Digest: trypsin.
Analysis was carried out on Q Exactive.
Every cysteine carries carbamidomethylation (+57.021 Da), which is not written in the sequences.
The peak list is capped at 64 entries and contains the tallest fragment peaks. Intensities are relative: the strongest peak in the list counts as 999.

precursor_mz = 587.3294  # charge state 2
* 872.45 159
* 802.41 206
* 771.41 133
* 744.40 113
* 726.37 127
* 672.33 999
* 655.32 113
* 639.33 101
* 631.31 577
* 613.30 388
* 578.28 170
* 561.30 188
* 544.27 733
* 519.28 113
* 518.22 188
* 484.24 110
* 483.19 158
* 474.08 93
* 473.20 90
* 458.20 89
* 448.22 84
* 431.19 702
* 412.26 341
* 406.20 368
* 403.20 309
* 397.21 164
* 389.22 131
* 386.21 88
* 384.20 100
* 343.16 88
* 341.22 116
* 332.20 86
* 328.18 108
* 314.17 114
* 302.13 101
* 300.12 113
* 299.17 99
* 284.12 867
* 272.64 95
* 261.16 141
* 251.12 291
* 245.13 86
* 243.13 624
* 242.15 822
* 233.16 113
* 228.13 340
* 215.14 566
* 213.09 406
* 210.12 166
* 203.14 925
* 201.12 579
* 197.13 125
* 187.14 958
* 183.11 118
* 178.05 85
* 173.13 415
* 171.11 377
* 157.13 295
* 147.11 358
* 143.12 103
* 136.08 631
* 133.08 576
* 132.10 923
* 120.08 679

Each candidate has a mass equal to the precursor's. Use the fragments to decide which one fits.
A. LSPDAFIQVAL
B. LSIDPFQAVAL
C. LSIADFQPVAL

Best fit: A
Matched b and y ions by option: 7 for A, 4 for B and 4 for C.

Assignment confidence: 99%
Assigned peaks:
* 120.08 = imm. F
* 132.10 = y1
* 173.13 = a2
* 183.11 = b2-18
* 201.12 = b2
* 203.14 = y2
* 284.12 = internal PDA
* 299.17 = internal QVA
* 300.12 = internal SPD
* 332.20 = internal AFI
* 341.22 = internal IQV
* 389.22 = internal FIQ
* 412.26 = y4-18
* 484.24 = b5
* 613.30 = b6-18
* 631.31 = b6
* 672.33 = internal PDAFIQ
* 726.37 = b7-18
* 744.40 = b7
* 872.45 = b8